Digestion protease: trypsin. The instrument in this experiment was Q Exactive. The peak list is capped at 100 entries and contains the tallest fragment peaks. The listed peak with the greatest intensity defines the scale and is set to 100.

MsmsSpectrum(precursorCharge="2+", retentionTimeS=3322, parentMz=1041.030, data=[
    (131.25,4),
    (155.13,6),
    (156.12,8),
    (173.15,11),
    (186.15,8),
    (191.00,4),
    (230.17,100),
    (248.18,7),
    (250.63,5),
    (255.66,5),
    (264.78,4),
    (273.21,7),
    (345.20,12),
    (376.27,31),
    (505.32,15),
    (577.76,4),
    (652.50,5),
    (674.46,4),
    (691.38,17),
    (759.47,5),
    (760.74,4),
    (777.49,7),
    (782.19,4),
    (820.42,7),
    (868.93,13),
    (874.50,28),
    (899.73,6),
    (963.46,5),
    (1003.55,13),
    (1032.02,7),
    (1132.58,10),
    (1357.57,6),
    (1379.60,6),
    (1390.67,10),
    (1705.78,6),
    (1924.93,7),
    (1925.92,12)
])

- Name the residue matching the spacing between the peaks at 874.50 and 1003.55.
  With a residue mass of 129.04, glutamate (E) matches the gap of 129.05.

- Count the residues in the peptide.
  12 amino acid residues.

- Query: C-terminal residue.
  K, lysine.

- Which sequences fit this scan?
  [+229.1629]-DK[+229.1629]GDEEEEGEEK[+229.1629] (confidence 0.99)

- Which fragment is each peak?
  376.27: y1 | 505.32: y2 | 691.38: y4 | 820.42: y5 | 1379.60: y10 | 868.93: y11^2+ | 345.20: b1 | 759.47: b3 | 874.50: b4 | 1003.55: b5 | 1132.58: b6 | 1390.67: b8 | 1705.78: b11 | 674.46: a2 | 1032.02: precursor-H2O^2+ | 230.17: cleaved tag

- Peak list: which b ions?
  b1, b3, b4, b5, b6, b8 and b11.

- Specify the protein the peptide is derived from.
  Calnexin (CANX, P27824), residues 536 to 547.

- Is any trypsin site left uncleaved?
  1 missed, following K2.

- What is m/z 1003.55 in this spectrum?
  The peak at m/z 1003.55 is the ion b5, which here means the first 5 residues (DKGDE), charge 1+.